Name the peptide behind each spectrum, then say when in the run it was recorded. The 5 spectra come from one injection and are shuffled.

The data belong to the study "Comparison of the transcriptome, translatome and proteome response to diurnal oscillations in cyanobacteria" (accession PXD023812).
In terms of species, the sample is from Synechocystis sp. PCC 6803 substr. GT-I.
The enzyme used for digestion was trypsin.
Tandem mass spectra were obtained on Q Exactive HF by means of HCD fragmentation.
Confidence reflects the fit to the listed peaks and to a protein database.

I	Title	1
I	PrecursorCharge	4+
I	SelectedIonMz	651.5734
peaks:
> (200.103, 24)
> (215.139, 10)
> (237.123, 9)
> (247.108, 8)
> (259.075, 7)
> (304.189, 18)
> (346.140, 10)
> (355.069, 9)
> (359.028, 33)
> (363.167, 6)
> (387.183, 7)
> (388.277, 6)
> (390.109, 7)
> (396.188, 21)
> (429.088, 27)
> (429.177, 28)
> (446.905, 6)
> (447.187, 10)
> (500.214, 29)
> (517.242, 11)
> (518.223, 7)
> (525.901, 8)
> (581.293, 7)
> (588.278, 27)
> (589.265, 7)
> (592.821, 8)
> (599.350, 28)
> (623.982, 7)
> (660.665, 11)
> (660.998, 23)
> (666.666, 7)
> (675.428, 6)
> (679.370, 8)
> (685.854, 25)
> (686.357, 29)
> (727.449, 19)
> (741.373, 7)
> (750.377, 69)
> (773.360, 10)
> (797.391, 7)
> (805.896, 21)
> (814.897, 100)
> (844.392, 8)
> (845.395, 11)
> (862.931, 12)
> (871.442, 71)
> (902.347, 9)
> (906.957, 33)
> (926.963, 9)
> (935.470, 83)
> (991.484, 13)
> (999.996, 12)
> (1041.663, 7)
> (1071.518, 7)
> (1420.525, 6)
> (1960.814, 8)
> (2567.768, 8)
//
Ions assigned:
* 200.103 = b2+
* 346.140 = b3-NH3+
* 363.167 = b3+
* 447.187 = b4-NH3+
* 517.242 = b5-H2O+
* 518.223 = b5-NH3+
* 581.293 = y15+++
* 588.278 = b6-H2O+
* 589.265 = b6-NH3+
* 592.821 = y10++
* 599.350 = y5+
* 623.982 = y17+++
* 666.666 = y18+++
* 685.854 = y12++
* 686.357 = y12++ iso1
* 727.449 = y6+
* 741.373 = y13-H2O++
* 750.377 = y13++
* 773.360 = b8-H2O+
* 805.896 = y14-H2O++
* 814.897 = y14++
* 844.392 = b9-H2O+
* 862.931 = y15-NH3++
* 871.442 = y15++
* 906.957 = y16++
* 926.963 = y17-NH3++
* 935.470 = y17++
Suggested sequence: QAYTAAQGALEEAN(deam)RGEDKPNQLK
Estimated confidence: 0.98
RT: 27.7 min

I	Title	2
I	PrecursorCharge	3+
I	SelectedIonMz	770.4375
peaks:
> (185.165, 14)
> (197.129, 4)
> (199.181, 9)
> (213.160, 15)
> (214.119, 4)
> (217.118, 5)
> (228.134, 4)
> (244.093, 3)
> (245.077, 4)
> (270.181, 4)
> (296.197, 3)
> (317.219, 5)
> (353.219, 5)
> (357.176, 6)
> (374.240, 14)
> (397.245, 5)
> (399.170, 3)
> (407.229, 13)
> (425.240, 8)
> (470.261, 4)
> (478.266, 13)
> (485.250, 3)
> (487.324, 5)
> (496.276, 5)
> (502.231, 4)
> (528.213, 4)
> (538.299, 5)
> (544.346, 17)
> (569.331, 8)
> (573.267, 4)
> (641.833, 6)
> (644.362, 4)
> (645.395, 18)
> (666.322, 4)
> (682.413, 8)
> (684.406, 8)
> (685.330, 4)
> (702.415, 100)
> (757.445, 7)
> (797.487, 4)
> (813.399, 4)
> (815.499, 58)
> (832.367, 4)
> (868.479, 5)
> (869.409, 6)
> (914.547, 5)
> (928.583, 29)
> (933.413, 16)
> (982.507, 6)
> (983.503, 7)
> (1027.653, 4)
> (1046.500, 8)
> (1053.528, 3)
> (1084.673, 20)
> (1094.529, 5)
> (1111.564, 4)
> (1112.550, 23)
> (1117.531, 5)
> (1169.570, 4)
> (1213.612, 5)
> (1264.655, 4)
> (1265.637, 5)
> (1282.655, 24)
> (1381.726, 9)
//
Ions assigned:
* 185.165 = a2+
* 213.160 = b2+
* 228.134 = internal IN
* 244.093 = internal NE
* 245.077 = internal DE
* 270.181 = internal IGV
* 317.219 = y3+
* 357.176 = internal INE
* 374.240 = y4+
* 470.261 = internal INEL
* 487.324 = y5+
* 544.346 = y6+
* 569.331 = b5+
* 645.395 = y7+
* 682.413 = b6+
* 684.406 = y8-H2O+
* 702.415 = y8+
* 797.487 = y9-H2O+
* 815.499 = y9+
* 868.479 = b8+
* 928.583 = y10+
* 983.503 = b9+
* 1027.653 = y11+
* 1084.673 = y12+
* 1094.529 = b10-H2O+
* 1112.550 = b10+
* 1265.637 = b12-NH3+
* 1282.655 = b12+
* 1381.726 = b13+
Suggested sequence: LVINELN(deam)ADEIGVLIGTGIGGLK
Estimated confidence: 0.95
RT: 74.9 min

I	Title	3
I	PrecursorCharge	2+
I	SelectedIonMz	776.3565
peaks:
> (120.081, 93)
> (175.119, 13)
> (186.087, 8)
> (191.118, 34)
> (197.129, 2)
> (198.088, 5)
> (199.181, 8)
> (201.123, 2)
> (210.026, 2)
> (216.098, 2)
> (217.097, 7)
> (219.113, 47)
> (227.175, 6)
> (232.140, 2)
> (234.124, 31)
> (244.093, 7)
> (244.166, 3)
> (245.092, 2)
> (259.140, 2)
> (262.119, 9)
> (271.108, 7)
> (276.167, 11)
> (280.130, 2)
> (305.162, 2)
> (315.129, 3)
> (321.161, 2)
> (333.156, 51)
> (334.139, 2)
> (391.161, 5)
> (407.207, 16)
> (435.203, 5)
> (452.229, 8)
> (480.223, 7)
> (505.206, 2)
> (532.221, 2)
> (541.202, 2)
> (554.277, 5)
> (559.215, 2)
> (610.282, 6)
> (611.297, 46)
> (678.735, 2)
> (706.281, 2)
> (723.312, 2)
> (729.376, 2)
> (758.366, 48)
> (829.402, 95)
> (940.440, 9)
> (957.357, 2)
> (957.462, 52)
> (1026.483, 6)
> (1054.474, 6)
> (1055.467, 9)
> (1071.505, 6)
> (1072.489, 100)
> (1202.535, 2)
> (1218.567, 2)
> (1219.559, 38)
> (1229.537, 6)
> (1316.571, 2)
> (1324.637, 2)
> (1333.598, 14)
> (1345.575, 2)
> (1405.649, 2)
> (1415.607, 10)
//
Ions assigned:
* 120.081 = Imm-F
* 175.119 = y1+
* 186.087 = internal AN
* 191.118 = a2+
* 216.098 = internal N(deam)Q-CO
* 219.113 = b2+
* 234.124 = internal NF-CO
* 244.093 = internal N(deam)Q
* 259.140 = y2-NH3+
* 262.119 = internal NF
* 276.167 = y2+
* 305.162 = a3+
* 315.129 = internal N(deam)QA
* 333.156 = b3+
* 391.161 = internal FN(deam)Q
* 407.207 = y3+
* 452.229 = a4+
* 480.223 = b4+
* 505.206 = internal NFN(deam)Q
* 554.277 = y4+
* 610.282 = y10++
* 611.297 = y5+
* 706.281 = b6-NH3+
* 723.312 = b6+
* 758.366 = y6+
* 829.402 = y7+
* 940.440 = y8-NH3+
* 957.462 = y8+
* 1054.474 = y9-H2O+
* 1055.467 = y9-NH3+
* 1072.489 = y9+
* 1202.535 = y10-NH3+
* 1219.559 = y10+
* 1316.571 = y11-NH3+
* 1333.598 = y11+
Suggested sequence: FANFN(deam)QAFGFMTR
Estimated confidence: 0.99
RT: 57.5 min

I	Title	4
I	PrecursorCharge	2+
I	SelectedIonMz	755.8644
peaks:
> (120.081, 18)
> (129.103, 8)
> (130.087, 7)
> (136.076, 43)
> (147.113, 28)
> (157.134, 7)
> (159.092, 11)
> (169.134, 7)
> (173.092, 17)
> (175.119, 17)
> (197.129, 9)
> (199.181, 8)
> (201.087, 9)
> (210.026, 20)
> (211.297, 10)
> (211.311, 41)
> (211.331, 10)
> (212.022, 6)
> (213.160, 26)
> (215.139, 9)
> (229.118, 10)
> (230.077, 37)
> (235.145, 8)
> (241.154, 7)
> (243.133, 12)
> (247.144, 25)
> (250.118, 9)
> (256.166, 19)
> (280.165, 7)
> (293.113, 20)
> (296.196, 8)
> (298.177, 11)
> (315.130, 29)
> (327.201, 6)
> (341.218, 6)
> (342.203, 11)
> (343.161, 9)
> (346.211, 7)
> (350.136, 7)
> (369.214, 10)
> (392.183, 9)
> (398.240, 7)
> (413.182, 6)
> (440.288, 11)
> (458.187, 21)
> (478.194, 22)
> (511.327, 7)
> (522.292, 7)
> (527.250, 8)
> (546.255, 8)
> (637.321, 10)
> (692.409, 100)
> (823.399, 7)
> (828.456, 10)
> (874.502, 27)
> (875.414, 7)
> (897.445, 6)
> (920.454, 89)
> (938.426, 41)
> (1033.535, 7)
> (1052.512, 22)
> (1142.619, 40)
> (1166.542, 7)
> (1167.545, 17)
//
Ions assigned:
* 120.081 = Imm-F
* 129.103 = y1-H2O+
* 130.087 = y1-NH3+
* 136.076 = Imm-Y
* 147.113 = y1+
* 159.092 = Imm-W
* 173.092 = a2+
* 201.087 = b2+
* 315.130 = b3+
* 478.194 = b4+
* 522.292 = y4+
* 637.321 = y5+
* 823.399 = y6+
* 920.454 = y7+
* 1033.535 = y8+
Suggested sequence: AENYLPWN(deam)EFVK
Estimated confidence: 0.99
RT: 52.7 min

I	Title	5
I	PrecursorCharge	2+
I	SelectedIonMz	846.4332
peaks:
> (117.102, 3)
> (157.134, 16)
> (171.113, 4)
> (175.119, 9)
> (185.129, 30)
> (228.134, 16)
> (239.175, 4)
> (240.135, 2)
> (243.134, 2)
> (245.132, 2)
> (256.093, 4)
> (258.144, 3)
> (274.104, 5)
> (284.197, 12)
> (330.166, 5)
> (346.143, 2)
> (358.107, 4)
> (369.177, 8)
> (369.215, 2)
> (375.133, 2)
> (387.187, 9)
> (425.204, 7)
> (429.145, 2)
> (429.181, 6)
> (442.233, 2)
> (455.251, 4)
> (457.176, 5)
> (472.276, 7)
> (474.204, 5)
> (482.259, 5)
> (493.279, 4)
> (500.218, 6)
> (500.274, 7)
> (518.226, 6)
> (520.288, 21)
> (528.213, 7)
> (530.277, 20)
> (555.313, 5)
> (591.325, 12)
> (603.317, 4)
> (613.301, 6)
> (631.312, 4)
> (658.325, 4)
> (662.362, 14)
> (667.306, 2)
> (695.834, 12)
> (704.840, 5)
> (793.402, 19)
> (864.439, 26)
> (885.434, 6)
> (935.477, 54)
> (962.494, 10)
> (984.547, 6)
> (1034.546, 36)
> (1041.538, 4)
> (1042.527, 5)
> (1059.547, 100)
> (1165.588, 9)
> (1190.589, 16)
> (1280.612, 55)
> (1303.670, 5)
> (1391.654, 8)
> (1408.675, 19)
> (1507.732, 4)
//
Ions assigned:
* 157.134 = a2+
* 171.113 = internal VA
* 175.119 = y1+
* 185.129 = b2+
* 228.134 = internal VQ
* 240.135 = internal AAP
* 284.197 = b3+
* 346.143 = internal N(deam)MV
* 375.133 = internal QN(deam)M
* 474.204 = internal VQN(deam)M
* 520.288 = y4+
* 591.325 = y5+
* 658.325 = b6+
* 662.362 = y6+
* 695.834 = y13-H2O++
* 704.840 = y13++
* 793.402 = y7+
* 864.439 = y8+
* 935.477 = y9+
* 1034.546 = y10+
* 1165.588 = y11+
* 1280.612 = y12+
* 1391.654 = y13-NH3+
* 1408.675 = y13+
* 1507.732 = y14+
Suggested sequence: ALVQN(deam)MVAAMAAPTFR
Estimated confidence: 0.99
RT: 56.4 min